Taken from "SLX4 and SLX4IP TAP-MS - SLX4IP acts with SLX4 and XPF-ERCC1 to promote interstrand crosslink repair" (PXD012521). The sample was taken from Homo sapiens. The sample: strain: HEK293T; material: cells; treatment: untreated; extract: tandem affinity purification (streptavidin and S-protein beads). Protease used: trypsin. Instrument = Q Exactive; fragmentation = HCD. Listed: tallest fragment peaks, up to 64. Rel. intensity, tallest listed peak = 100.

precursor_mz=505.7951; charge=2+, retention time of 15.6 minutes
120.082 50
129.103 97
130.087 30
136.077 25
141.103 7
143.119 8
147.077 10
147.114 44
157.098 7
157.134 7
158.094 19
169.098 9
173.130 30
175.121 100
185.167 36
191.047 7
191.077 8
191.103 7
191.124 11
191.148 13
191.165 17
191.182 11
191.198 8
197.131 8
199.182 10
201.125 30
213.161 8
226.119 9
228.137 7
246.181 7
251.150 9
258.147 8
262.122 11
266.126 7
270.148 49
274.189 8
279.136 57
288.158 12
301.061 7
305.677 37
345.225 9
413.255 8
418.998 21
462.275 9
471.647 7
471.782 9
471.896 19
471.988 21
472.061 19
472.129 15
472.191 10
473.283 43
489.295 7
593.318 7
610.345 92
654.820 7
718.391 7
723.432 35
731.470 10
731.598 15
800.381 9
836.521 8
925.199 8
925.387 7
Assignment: SSLIHQGIR, probability 99%
Mods: none; Chemical formula: C43H75N15O13; Monoisotopic mass: 1009.5669 Da; Bond coverage: 7 of 8; Protein: Cell division cycle protein 20 homolog (CDC20, Q12834); Location: 491-499; Taxon: Homo sapiens; Measured neutral mass: 1009.576 Da
Ion assignments:
| m/z | ion |
|---|---|
| 147.077 | a2 |
| 158.094 | y1-17 |
| 175.121 | y1 |
| 270.148 | b3-18 |
| 288.158 | b3 |
| 305.677 | y5^2 |
| 345.225 | y3 |
| 462.275 | y8^2 |
| 473.283 | y4 |
| 593.318 | y5-17 |
| 610.345 | y5 |
| 723.432 | y6 |
| 836.521 | y7 |